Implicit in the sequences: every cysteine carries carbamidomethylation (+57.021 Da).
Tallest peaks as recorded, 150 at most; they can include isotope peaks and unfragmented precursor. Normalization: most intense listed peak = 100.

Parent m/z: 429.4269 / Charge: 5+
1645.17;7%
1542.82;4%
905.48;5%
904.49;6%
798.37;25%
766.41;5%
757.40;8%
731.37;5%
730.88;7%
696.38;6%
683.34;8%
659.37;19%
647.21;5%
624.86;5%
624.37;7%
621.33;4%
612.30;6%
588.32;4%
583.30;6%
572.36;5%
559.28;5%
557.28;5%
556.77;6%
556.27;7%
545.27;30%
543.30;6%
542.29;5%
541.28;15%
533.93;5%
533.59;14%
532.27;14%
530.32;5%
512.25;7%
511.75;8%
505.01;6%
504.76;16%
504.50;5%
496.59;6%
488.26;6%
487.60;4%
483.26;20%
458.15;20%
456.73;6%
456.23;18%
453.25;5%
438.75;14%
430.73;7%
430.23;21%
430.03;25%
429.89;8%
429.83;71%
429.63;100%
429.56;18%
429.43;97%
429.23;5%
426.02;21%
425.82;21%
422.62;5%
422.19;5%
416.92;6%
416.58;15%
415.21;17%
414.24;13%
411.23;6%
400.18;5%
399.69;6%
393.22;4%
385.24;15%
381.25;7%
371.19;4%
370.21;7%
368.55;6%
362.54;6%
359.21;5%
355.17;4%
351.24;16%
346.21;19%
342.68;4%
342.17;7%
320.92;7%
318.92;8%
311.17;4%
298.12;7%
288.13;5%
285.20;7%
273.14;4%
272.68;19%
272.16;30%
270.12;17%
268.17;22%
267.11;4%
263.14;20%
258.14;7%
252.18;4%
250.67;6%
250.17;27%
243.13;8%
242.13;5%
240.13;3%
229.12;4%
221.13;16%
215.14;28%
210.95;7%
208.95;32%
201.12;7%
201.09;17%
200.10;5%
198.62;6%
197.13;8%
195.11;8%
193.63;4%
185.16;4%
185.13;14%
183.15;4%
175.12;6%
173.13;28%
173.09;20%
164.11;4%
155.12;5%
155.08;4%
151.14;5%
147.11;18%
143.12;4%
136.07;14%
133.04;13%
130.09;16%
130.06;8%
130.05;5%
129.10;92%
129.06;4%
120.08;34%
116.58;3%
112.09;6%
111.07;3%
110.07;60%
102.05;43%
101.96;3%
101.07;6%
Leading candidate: RKELETFKAELDAEHAQK
Probability: 99%
Alternative assignments: none
Modified residues: none; Formula: C93H151N27O31; Mass error: -4.1 ppm; Matched intensity: 49%; Protein's organism: Homo sapiens; Measured neutral mass: 2142.098 Da; Order taken from the database: R1-K2, L4-E5, T6-F7, A16-Q17
Assigned peaks:
101.07,imm Q
102.05,imm E
110.07,imm H
111.07,imm H M+1
112.09,imm R-NH3
120.08,imm F
129.10,y1-H2O
130.09,y1-NH3
147.11,y1
198.62,b3-H2O 2+
242.13,y4 2+
258.14,y2-NH3
285.20,b2
342.17,y6 2+
342.68,y6 2+ M+1
346.21,y3
368.55,b9 3+
370.21,b6-H2O 2+
399.69,y7 2+
414.24,b3
425.82,prec-H2O 5+
426.02,prec-NH3 5+
429.43,prec 5+
429.63,prec 5+ M+1
429.83,prec 5+ M+2
430.03,prec 5+ M+3
456.23,y8 2+
456.73,y8 2+ M+1
483.26,y4
487.60,b12 3+
496.59,y13 3+
511.75,y9-H2O 2+
512.25,y9-H2O 2+ M+1
543.30,b9-H2O 2+
556.27,y10 2+
556.77,y10 2+ M+1
612.30,y5
683.34,y6
730.88,b12 2+
757.40,b13-H2O 2+
766.41,b13 2+
798.37,y7
904.49,b7
905.48,b7 M+1

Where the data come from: Source species: Homo sapiens. Recorded for this sample: extract: whole proteome; method: triplex SILAC (light/medium/heavy), basic reversed-phase fractionation, Q Exactive; silac mix: light lenalidomide 1 uM, medium lenalidomide 10 uM, heavy DMSO; fraction: 19. Peptides were generated by digestion with trypsin. How were the ions fragmented? By HCD.